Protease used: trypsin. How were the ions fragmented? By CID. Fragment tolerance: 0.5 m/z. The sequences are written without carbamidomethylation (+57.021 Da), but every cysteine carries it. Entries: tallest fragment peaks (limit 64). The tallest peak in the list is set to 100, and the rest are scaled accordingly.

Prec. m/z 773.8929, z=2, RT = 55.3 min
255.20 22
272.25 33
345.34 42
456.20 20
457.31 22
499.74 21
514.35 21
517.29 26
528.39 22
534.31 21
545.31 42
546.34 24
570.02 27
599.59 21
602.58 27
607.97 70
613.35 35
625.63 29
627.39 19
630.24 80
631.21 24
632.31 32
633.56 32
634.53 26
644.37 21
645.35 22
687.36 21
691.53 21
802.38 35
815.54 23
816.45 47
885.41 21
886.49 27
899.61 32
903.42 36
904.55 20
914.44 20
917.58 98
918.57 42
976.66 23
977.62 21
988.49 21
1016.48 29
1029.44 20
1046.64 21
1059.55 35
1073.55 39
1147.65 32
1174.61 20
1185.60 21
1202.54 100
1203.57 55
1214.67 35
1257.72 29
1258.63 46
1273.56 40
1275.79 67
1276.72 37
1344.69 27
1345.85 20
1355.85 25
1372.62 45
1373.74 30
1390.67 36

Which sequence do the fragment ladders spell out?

The precursor appears at m/z 773.8929 with charge 2+; its neutral mass is 1545.771 Da.

y ladder from the C-terminus, baseline water + proton = 19.018:
y 345.34: +326.32 = a gap consistent with Y + Y
y 644.37: +299.03 = a gap that could be L/I + W
y 816.45: +172.08 = a gap that could be A + T, or D + G
y 917.58: +101.13 = T
y 1046.64: +129.06 = E
y 1147.65: +101.01 = T
y 1275.79: +128.14 = K/Q
y 1390.67: +114.88 = D
Delta mass, final y ion to intact peptide (MH+): 156.11 = R

Take a proton (1.007) as the start and read the b series from the N-terminus:
b2 272.25: +271.24 = a gap that could be D + R
b 630.24: +357.99 = residues left unassigned
b 802.38: +172.14 = a gap that could be A + T, or D + G
b 903.42: +101.04 = T
b 1016.48: +113.06 = L/I
b 1073.55: +57.07 = G
b 1202.54: +128.99 = E
b 1273.56: +71.02 = A
b 1372.62: +99.06 = V
From the last b ion to the whole peptide (MH+ - H2O): 156.15 = R

The complement of y 816.45 lies 71.04 from b 802.38: A

matched_peptide = RDQTETATLGEAVR; calculated_mass = 1545.775 Da. The steps do not tell L from I or K from Q, so the letters chosen there are not shown by the ladders.

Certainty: near certain
Peak labels: b2-17 at 255.20 | b2 at 272.25 | y3 at 345.34 | y4-18 at 456.20 | y4-17 at 457.31 | y5-17 at 514.35 | b5-17 at 613.35 | y6-17 at 627.39 | b5 at 630.24 | b5 isotope at 631.21 | y6 at 644.37 | b7 at 802.38 | y8 at 816.45 | b8-18 at 885.41 | b8-17 at 886.49 | b8 at 903.42 | b8 isotope at 904.55 | y9 at 917.58 | y9 isotope at 918.57 | a9 at 988.49 | b9 at 1016.48 | y10-17 at 1029.44 | y10 at 1046.64 | b10 at 1073.55 | y11 at 1147.65 | a11 at 1174.61 | b11-17 at 1185.60 | b11 at 1202.54 | b11 isotope at 1203.57 | y12-18 at 1257.72 | b12 at 1273.56 | y12 at 1275.79 | y12 isotope at 1276.72 | a13 at 1344.69 | b13 at 1372.62 | b13 isotope at 1373.74 | y13 at 1390.67